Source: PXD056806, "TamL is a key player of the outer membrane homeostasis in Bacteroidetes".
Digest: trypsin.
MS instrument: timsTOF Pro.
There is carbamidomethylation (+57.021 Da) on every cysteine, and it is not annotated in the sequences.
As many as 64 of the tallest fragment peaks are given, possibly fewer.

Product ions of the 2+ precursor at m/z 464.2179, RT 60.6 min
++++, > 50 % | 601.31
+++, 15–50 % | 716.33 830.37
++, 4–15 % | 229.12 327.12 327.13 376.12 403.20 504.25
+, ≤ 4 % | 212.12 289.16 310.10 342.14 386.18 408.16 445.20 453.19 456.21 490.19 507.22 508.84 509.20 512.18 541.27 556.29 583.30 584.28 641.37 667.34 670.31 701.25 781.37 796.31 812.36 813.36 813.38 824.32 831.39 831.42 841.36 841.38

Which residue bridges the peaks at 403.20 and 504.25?
Between the peaks lies a gap of 101.05, matching threonine (T), for which the residue mass is 101.05.

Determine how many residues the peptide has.
9 residues long.

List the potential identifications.
- PNDPTNGGR	99%

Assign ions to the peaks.
y3 +GGR = 289.16 | y4 +N = 403.20 | y5 +T = 504.25 | y6 +P = 601.31 | y7 +D = 716.33 | y8 +N = 830.37 | b3 +PND = 327.13 | y4-NH3 = 386.18 | y6-H2O = 583.30 | y6-NH3 = 584.28 | y8-H2O = 812.36 | y8-NH3 = 813.36 | b3-NH3 = 310.10 | b5-H2O = 507.22

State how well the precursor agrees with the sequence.
That is an error of +0.7 ppm, since the calculated m/z is 464.2176.

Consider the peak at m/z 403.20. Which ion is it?
The peak at m/z 403.20 is y4: the last 4 residues (NGGR), charge 1+.